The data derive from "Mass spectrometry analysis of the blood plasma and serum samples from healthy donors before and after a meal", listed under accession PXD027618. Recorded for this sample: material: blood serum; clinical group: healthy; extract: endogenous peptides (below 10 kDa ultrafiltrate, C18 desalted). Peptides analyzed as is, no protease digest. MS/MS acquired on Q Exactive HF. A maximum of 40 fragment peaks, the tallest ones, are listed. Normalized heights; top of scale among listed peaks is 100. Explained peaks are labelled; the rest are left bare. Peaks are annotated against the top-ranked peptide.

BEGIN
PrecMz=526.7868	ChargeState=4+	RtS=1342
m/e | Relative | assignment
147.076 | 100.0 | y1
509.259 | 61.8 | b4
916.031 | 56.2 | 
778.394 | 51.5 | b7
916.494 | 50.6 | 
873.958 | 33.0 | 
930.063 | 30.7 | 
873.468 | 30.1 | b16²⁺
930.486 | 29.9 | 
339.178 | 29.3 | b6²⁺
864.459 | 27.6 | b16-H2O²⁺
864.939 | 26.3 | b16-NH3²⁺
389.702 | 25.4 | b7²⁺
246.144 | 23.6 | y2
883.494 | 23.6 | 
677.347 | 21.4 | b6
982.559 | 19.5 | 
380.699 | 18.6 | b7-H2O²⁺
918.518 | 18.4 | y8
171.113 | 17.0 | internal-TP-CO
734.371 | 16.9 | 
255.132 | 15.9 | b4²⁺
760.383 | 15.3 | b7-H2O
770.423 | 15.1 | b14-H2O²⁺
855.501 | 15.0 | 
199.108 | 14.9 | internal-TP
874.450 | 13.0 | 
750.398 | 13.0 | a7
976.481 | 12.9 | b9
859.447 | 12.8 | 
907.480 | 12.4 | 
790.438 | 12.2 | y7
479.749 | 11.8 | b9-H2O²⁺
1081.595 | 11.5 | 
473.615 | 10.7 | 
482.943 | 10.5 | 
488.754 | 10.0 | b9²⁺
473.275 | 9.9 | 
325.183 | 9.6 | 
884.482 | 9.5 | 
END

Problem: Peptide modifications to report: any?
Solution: Nope.

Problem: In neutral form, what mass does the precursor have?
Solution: 2103.118 Da, the result of (m/z minus 1.00728) times 4.

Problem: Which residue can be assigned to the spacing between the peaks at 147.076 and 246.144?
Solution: For a gap of 99.068, the match is valine (V), with residue mass 99.068.

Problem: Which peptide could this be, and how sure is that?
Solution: RHSQPATPTPLQSRTSIVQ
Assignment confidence: 0.99